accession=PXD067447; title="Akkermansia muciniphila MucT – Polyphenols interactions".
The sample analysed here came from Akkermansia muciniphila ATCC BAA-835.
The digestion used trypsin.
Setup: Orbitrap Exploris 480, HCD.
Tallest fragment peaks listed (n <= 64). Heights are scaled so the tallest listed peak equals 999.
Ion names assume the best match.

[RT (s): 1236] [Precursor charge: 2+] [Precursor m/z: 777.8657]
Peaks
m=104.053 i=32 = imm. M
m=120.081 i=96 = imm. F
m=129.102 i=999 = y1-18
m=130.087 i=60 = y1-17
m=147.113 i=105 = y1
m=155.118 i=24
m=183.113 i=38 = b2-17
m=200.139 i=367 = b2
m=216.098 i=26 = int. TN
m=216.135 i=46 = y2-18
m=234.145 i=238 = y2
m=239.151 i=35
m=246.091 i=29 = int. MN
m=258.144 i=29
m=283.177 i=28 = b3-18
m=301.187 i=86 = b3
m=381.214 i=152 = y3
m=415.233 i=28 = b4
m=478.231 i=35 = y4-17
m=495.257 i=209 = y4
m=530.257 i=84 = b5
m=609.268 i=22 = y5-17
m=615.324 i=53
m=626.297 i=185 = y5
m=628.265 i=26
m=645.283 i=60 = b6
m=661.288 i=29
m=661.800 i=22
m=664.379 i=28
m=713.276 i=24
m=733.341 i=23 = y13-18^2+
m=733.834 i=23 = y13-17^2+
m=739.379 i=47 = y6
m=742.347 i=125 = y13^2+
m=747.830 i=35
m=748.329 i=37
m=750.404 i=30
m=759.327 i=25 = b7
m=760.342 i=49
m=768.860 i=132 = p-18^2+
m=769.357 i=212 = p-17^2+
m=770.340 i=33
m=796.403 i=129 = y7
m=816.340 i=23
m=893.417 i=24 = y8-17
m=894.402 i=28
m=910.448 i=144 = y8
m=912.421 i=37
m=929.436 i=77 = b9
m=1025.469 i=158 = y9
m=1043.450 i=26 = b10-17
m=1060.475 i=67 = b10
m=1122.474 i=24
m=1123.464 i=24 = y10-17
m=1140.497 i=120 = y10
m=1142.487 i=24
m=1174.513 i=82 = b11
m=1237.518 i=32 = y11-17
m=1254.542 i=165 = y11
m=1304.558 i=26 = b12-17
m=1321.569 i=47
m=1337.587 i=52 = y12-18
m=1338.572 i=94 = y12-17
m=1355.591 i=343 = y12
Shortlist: {"AKTNDDNGLMNFSK": "99%"}
Modified residues: none | Precursor error: +1.6 ppm | Explained intensity: 89% | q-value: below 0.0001 | Protein match: Cytochrome-c peroxidase (Amuc_1091, B2UR32) | Location: 366-379 | Observed mass: 1553.717 Da